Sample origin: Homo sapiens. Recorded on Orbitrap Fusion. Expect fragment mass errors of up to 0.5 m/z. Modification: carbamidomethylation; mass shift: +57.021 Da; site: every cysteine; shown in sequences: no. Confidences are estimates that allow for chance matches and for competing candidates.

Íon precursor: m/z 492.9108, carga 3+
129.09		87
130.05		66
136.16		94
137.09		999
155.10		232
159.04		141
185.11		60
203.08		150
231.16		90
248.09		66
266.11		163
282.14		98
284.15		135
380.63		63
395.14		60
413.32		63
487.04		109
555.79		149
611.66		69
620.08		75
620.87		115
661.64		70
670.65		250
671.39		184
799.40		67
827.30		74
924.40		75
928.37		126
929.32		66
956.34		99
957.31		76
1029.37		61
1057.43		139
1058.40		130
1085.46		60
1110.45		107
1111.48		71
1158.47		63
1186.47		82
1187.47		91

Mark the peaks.
| m/z | ion |
|---|---|
| 155.10 | y1 |
| 284.15 | y2 |
| 413.32 | y3 |
| 924.40 | y7 |
| 1110.45 | y8 |
| 555.79 | y8²⁺ |
| 670.65 | y10²⁺ |
| 137.09 | y1-H2O |
| 266.11 | y2-H2O |
| 487.04 | prec-H2O³⁺ |
| 159.04 | immonium W |
| 1111.48 | y8 13C |

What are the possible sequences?
K[Label:13C(6)15N(2)]TEWSR[Label:13C(6)15N(4)]EEEEK[Label:13C(6)15N(2)]
Confidence in the match: confident, 99%
Close rivals: none in contention